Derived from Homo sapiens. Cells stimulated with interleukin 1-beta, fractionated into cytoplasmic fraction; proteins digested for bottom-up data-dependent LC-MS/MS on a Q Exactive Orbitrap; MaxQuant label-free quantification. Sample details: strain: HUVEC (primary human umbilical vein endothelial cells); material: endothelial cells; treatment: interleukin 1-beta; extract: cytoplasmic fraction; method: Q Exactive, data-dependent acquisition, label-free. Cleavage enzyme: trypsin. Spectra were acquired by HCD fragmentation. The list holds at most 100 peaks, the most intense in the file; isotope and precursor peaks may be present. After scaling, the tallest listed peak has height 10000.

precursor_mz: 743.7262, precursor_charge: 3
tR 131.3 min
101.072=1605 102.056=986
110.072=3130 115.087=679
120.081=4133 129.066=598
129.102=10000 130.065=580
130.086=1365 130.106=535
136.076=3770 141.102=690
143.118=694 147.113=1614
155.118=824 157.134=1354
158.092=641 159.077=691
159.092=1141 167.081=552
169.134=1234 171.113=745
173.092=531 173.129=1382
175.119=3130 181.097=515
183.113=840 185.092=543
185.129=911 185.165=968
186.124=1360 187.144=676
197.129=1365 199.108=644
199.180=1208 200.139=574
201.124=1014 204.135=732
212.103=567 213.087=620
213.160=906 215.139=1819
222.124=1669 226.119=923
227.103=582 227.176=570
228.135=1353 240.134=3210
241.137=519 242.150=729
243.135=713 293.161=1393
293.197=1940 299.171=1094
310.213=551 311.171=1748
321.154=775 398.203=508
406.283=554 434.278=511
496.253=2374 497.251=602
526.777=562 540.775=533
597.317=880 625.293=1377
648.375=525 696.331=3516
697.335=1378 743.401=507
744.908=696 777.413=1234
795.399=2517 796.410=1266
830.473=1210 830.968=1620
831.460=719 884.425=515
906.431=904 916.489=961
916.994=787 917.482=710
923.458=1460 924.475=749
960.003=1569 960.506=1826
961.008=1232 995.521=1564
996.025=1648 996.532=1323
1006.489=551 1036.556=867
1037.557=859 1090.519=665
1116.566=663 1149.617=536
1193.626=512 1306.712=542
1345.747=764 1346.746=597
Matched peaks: {"175.119": "y1 +R", "496.253": "y4 +SAY", "625.293": "y5 +E", "696.331": "y6 +A", "795.399": "y7 +V", "923.458": "y8 +Q", "1149.617": "y10 +LL", "1345.747": "y12 +PV", "916.489": "y17++", "960.003": "y18++ +S", "995.521": "y19++ +A", "240.134": "b2 +[Gln->pyro-Glu]-QK", "311.171": "b3 +A", "398.203": "b4 +S", "884.425": "b9", "540.775": "b11++ +PV", "1193.626": "b12 +L", "597.317": "b12++", "1306.712": "b13 +L", "158.092": "y1-NH3", "321.154": "y2-NH3", "906.431": "y8-NH3", "222.124": "b2-H2O", "293.161": "b3-H2O", "299.171": "internal-QVA", "310.213": "internal-PVL", "101.072": "Q immonium", "102.056": "E immonium", "136.076": "Y immonium", "241.137": "b2 iso1", "497.251": "y4 iso1", "697.335": "y6 iso1", "916.994": "y17++ iso1", "960.506": "y18++ iso1", "961.008": "y18++ iso2", "996.025": "y19++ iso1", "996.532": "y19++ iso2", "1346.746": "y12 iso1"}
Ranking:
  [Gln->pyro-Glu]-QKASGDSARPVLLQVAESAYR 99%
Modifications: cyclisation to pyroglutamate on the N-terminus; Formula: C96H157N29O32; Mass error: +0.8 ppm; Source protein: Electrogenic aspartate/glutamate antiporter SLC25A13, mitochondrial (SLC25A13, Q9UJS0); Position in protein: 311-331; Species: Homo sapiens; Measured neutral mass: 2228.157 Da; Order taken from the database: Q1-K2, G5-R9, P10-V11, S18-Y20